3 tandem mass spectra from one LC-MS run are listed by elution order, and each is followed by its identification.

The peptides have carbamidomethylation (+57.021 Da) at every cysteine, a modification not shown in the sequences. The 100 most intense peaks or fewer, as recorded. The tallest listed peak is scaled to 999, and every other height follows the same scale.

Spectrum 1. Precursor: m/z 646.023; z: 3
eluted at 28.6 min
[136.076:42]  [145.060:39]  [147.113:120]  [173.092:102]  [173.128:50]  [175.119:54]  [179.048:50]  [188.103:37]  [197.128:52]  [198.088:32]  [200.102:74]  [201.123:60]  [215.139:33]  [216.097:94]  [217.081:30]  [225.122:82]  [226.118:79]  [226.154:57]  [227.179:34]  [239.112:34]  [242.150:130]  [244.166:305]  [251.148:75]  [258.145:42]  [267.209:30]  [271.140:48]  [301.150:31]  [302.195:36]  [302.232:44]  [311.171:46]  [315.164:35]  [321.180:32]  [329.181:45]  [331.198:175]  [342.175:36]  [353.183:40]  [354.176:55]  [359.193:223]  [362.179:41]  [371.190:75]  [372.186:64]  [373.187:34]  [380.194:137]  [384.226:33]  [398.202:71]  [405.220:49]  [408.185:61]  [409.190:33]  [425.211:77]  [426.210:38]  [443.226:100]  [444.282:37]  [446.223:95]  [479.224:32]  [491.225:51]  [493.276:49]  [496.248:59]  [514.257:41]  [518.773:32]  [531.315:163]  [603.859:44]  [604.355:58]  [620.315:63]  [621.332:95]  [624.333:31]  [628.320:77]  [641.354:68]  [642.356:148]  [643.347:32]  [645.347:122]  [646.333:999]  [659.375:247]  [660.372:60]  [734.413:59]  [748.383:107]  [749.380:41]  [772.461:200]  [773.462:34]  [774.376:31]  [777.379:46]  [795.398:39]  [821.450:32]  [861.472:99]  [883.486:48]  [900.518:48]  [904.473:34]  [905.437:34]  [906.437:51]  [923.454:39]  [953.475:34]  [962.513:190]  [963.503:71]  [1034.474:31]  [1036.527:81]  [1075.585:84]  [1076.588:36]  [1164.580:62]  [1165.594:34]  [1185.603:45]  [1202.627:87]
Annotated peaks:
  147.113 y1
  225.122 b2-17
  226.154 y2-18
  242.150 b2
  244.166 y2
  311.171 b5^2
  321.180 y6-18^2
  329.181 int(LQS)
  331.198 y3
  353.183 b3-18
  359.193 b6-17^2
  362.179 int(ELH-18)
  371.190 b3
  380.194 int(ELH)
  444.282 y4
  493.276 int(ELHL)
  518.773 b9^2
  531.315 y5
  621.332 b5
  641.354 y6-18
  642.356 y6-17
  659.375 y6
  734.413 b6
  772.461 y7
  773.462 y7 isotope
  821.450 b7
  883.486 y8-17
  900.518 y8
  904.473 b8-18
  1036.527 b9
  1164.580 b10
  1185.603 y11-17
  1202.627 y11
Proposed peptides:
1. LQELHLSTNQLQSLSPK | 99%
Modifications: none
Matched intensity: 40%
Cleavages seen: 13 of 16
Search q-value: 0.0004
Neutral mass: 1935.047 Da
Residues whose order the peaks leave open: L1-Q2, L4-H5, T8-N9

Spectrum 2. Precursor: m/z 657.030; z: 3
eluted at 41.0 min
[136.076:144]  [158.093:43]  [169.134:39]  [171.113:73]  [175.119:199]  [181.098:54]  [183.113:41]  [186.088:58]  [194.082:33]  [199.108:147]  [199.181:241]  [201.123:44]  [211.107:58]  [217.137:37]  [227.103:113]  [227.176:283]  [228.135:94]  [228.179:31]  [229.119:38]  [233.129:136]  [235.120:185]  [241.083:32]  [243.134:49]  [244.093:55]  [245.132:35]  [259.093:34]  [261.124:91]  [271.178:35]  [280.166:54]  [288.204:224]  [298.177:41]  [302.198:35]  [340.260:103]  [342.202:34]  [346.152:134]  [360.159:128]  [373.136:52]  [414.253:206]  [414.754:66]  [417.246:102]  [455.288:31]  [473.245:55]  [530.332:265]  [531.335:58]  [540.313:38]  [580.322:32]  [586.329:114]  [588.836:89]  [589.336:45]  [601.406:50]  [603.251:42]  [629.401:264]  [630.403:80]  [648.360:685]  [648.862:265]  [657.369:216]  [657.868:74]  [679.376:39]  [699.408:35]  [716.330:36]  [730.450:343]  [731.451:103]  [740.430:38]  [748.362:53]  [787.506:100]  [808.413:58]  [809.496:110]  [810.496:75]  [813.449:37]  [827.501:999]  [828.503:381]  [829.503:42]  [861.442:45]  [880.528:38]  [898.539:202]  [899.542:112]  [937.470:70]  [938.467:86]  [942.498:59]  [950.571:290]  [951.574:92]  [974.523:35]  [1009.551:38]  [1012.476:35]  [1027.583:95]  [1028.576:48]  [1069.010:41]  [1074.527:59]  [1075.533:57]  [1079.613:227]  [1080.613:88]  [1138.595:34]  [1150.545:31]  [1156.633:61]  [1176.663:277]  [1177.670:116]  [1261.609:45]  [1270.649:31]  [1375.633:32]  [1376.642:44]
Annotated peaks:
  158.093 y1-17
  171.113 int(PT-28)
  175.119 y1
  181.098 int(PT-18)
  183.113 int(TV-18)
  199.108 int(PT)
  199.181 a2
  201.123 int(TV)
  217.137 int(LM-28)
  227.176 b2
  228.135 int(LN)
  228.179 b2 isotope
  229.119 int(DL)
  241.083 int(EE-18)
  243.134 int(LE)
  244.093 int(NE)
  245.132 int(LM)
  259.093 int(EE)
  271.178 y2-17
  280.166 int(PTV-18)
  288.204 y2
  298.177 int(PTV)
  340.260 b3
  342.202 int(VLE)
  360.159 int(LMD)
  373.136 int(NEE)
  414.253 y7^2
  414.754 y7^2 isotope
  417.246 y3
  455.288 int(VLEL)
  473.245 int(LLMD)
  530.332 y4
  531.335 y4 isotope
  586.329 b5
  629.401 y5
  630.403 y5 isotope
  699.408 b6
  730.450 y6
  731.451 y6 isotope
  809.496 y7-18
  810.496 y7-18 isotope
  813.449 b7
  827.501 y7
  828.503 y7 isotope
  829.503 y7 2nd isotope
  880.528 y8-18
  898.539 y8
  899.542 y8 isotope
  942.498 b8
  1027.583 y9
  1156.633 y10
Proposed peptides:
1. ILLMDLNEEAPTVLELR | 99%
Modifications: none
Matched intensity: 57%
Cleavages seen: 14 of 16
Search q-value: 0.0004
Neutral mass: 1968.068 Da
Residues whose order the peaks leave open: M4-D5

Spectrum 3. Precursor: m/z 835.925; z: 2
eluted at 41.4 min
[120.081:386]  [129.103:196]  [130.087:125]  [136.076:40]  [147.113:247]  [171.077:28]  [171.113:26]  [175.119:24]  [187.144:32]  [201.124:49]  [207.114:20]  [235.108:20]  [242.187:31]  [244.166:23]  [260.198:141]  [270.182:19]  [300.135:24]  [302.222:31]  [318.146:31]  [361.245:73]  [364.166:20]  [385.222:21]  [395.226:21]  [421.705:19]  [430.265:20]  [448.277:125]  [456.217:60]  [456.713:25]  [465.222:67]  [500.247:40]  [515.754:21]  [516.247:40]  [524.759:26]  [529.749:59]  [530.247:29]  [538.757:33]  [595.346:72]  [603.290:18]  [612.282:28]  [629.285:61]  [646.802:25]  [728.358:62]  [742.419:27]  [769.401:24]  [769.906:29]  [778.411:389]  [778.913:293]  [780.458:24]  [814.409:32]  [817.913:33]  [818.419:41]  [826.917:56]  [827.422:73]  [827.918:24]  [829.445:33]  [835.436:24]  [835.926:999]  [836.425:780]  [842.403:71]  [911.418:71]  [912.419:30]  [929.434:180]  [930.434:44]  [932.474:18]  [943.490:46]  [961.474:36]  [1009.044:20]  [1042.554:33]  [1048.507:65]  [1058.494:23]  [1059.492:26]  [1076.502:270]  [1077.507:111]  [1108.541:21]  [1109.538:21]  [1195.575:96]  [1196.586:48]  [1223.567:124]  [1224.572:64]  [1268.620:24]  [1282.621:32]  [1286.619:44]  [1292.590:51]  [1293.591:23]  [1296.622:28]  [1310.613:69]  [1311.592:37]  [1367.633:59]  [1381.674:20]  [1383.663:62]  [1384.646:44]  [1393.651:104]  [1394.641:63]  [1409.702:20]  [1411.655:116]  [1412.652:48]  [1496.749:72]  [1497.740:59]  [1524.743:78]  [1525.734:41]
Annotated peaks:
  120.081 imm(F)
  129.103 y1-18
  130.087 y1-17
  147.113 y1
  201.124 a2
  207.114 int(SF-28)
  235.108 int(SF)
  242.187 y2-18
  260.198 y2
  361.245 y3
  385.222 b3
  421.705 b7^2
  430.265 y4-18
  448.277 y4
  456.217 b8-18^2
  465.222 b8^2
  500.247 b4
  529.749 b9-18^2
  530.247 b9-18^2 isotope
  538.757 b9^2
  595.346 y5
  603.290 b10-18^2
  612.282 b10^2
  629.285 b5
  646.802 b11-18^2
  728.358 b6
  742.419 y6
  769.401 y13-18^2
  769.906 y13-17^2
  778.411 y13^2
  778.913 y13^2 isotope
  814.409 a7
  826.917 precursor-18^2
  827.422 precursor-17^2
  827.918 precursor-17^2 isotope
  829.445 y7
  835.926 precursor^2
  836.425 precursor^2 isotope
  842.403 b7
  911.418 b8-18
  912.419 b8-18 isotope
  929.434 b8
  930.434 b8 isotope
  943.490 y8
  1042.554 y9
  1048.507 a9
  1058.494 b9-18
  1059.492 b9-18 isotope
  1076.502 b9
  1077.507 b9 isotope
  1195.575 a10
  1196.586 a10 isotope
  1223.567 b10
  1224.572 b10 isotope
  1268.620 y11-18
  1286.619 y11
  1292.590 b11-18
  1293.591 b11-18 isotope
  1310.613 b11
  1383.663 a12
  1393.651 b12-18
  1411.655 b12
  1412.652 b12 isotope
  1496.749 a13
  1497.740 a13 isotope
  1524.743 b13
  1525.734 b13 isotope
Proposed peptides:
1. DLRDEVNSFFSTLK | 99%
Modifications: none
Matched intensity: 88%
Cleavages seen: 12 of 13
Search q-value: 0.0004
Neutral mass: 1669.835 Da
Residues whose order the peaks leave open: L2-R3

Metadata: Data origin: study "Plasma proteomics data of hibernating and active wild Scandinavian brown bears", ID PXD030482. Species sampled: Ursus arctos arctos. EDTA plasma denatured with deoxycholate, reduced, alkylated, 50K MWCO filtration, permeate trypsin digested, StageTip desalted; nanoLC (C18, 60 min gradient) Q Exactive HF, data-dependent top-20 HCD, positive mode. Proteins were digested with trypsin. Fragment spectra were generated by HCD and measured on Q Exactive HF.